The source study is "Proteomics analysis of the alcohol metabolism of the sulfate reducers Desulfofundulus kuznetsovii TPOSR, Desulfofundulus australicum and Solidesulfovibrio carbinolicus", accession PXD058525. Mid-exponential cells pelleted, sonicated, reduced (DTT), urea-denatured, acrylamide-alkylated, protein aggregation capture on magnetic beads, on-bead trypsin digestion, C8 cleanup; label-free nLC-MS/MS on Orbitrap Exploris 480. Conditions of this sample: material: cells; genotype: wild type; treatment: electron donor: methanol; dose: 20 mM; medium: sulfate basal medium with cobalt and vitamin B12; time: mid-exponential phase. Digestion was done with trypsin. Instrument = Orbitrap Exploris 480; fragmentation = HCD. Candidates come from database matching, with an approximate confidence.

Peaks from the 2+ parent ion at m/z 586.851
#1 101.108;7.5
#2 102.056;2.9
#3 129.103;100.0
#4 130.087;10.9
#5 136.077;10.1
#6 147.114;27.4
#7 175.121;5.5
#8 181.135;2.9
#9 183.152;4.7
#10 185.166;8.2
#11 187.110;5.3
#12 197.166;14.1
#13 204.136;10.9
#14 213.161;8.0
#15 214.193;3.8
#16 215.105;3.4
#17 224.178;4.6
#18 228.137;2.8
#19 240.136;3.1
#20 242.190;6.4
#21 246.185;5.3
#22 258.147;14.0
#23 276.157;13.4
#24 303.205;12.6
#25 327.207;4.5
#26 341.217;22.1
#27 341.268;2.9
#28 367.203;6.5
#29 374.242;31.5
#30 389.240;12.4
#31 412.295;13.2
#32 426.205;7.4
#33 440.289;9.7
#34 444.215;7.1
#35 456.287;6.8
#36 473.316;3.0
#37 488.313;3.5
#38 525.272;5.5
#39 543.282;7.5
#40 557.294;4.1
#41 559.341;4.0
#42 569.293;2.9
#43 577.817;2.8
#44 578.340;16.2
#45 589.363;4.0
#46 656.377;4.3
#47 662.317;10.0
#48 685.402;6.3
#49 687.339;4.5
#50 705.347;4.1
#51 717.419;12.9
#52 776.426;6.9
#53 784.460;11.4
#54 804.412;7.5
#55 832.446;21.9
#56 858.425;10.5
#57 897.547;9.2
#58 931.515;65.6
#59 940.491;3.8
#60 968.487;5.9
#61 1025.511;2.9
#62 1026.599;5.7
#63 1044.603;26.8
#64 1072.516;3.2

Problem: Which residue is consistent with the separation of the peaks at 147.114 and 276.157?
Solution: The gap is 129.043, which matches glutamate (E), residue mass 129.043.

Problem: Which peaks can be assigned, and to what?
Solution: 147.11 is y1 +K | 276.16 is y2 +E | 389.24 is y3 +I | 488.31 is y4 +V | 589.36 is y5 +T | 717.42 is y6 +Q | 832.45 is y7 +D | 931.52 is y8 +V | 1044.60 is y9 +I | 242.19 is b2 +KI | 456.29 is b4 +VD | 685.40 is b6 +QT | 784.46 is b7 +V | 897.55 is b8 +I | 1026.60 is b9 +E | 129.10 is y1-H2O | 130.09 is y1-NH3 | 258.15 is y2-H2O | 224.18 is b2-H2O | 101.11 is a1 | 214.19 is a2 | 578.34 is prec-NH3(2+) | 185.17 is internal IV-CO | 187.11 is internal VD-CO | 213.16 is internal IV | 215.11 is internal VD | 444.22 is internal VDQT | 102.06 is Imm-E

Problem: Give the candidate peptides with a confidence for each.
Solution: KIVDQTVIEK, probability 99%

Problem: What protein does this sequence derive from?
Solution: Efflux RND transporter periplasmic adaptor subunit (C3Y92_12865, A0A4P6I2K8, Solidesulfovibrio carbinolicus), residues 339 to 348.

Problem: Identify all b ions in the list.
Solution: b2, b4, b6, b7, b8 and b9.

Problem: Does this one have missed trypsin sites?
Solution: Missed cleavage count: 1; located after K1.

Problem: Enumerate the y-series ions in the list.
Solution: y1, y2, y3, y4, y5, y6, y7, y8 and y9.